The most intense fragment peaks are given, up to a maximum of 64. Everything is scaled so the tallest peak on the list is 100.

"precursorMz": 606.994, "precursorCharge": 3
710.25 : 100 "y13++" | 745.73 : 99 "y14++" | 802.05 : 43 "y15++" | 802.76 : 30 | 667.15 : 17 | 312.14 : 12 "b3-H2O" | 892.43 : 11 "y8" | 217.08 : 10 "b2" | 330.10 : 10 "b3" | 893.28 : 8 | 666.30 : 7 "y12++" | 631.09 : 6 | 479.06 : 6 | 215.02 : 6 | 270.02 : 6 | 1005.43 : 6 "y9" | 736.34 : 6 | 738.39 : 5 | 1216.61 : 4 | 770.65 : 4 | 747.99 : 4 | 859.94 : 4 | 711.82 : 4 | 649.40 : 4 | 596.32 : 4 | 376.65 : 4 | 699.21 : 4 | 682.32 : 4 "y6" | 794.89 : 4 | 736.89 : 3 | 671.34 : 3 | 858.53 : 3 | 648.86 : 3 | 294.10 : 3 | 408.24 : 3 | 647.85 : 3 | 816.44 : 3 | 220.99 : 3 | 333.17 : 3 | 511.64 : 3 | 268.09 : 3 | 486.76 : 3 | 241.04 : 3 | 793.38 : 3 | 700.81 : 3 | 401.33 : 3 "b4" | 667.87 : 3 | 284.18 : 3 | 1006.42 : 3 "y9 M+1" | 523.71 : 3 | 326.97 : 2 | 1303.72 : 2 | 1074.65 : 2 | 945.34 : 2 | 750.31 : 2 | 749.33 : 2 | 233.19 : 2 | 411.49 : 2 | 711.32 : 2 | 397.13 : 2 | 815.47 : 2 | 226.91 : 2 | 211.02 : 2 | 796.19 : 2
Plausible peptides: {"DTLASGLRIPLSGSFER": 0.99}
Chemical formula: C79H131N23O26
Intensity explained: 58%
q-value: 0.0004
Observed mass: 1817.960 Da

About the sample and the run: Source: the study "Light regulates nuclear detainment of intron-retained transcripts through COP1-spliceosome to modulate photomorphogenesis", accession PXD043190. This one is from Arabidopsis thaliana. Experimental condition: genotype: DCS6 overexpression (YFP tag); treatment: immunoprecipitation bait DCS6 (YFP tag). Proteins were proteolysed with trypsin. Fragment spectra were generated by HCD and measured on Orbitrap Fusion. Fragment masses are of low resolution, good to about 0.5 m/z.